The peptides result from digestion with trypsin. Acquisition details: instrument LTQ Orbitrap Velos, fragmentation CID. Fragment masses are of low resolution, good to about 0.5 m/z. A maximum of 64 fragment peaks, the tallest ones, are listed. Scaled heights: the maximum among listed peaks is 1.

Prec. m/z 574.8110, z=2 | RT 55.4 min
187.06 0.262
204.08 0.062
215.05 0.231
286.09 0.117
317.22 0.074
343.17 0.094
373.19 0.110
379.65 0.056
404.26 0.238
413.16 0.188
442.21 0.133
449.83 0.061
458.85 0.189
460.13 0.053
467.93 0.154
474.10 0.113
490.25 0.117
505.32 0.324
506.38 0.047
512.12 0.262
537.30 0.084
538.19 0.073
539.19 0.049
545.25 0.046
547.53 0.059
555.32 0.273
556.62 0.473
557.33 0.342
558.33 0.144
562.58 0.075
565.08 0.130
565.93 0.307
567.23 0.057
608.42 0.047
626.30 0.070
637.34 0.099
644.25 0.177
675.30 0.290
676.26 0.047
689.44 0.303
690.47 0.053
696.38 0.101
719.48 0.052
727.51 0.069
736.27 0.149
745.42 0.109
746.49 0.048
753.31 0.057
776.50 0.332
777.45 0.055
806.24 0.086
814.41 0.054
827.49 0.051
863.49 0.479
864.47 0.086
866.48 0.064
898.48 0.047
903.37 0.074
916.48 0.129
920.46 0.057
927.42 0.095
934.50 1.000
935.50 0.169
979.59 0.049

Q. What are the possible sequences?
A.
1. DVASSIATSLGK, 0.99

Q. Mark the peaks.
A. a2 or y2-17 = 187.06, y2 = 204.08, b2 = 215.05, b3 = 286.09, y3 = 317.22, b4 = 373.19, y4 = 404.26, b5-18 = 442.21, b5 = 460.13, y10^2+ = 467.93, y5 = 505.32, y5 iso1 = 506.38, a6 = 545.25, b6-18 = 555.32, parent-18^2+ = 565.93, b7-18 = 626.30, b7 = 644.25, y7 = 689.44, y7 iso1 = 690.47, b8-18 = 727.51, b8 = 745.42, b8 iso1 = 746.49, y8 = 776.50, y8 iso1 = 777.45, b9-18 = 814.41, y9 = 863.49, y9 iso1 = 864.47, y10-18 = 916.48, b10-18 = 927.42, y10 = 934.50, y10 iso1 = 935.50

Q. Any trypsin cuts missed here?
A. None were missed.